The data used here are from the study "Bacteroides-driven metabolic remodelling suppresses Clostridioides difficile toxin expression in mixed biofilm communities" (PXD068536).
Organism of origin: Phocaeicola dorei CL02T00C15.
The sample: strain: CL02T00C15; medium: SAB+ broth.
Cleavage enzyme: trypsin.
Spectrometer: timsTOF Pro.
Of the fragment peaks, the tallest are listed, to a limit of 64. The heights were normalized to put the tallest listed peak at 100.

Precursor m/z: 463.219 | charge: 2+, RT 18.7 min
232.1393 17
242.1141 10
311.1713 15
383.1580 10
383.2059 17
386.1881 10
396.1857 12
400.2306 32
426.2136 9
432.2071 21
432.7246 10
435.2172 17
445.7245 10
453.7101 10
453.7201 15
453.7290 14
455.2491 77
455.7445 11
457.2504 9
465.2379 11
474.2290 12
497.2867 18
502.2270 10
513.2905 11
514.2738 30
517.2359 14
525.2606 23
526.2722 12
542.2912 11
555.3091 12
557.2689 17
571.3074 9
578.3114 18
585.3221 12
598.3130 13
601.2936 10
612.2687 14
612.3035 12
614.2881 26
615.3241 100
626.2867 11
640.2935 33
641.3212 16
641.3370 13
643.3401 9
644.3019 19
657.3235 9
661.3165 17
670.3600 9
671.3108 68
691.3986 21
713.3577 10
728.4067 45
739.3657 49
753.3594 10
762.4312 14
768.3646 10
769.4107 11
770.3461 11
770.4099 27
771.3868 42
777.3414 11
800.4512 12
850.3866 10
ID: GEVDYSQK
Probability: 90%
Mods: none
Elemental formula: C39H60N10O16
Explained intensity: 10%
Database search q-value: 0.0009
From protein: Phenylalanine--tRNA ligase beta subunit (pheT, A0AAE4LQN9)
Location: 501-508
Protein's organism: Phocaeicola dorei
Measured neutral mass: 924.423 Da
Fragment assignments: b4-H2O+ 383.1580, y4+ 525.2606, y5+ 640.2935, y6+ 739.3657, y7-H2O+ 850.3866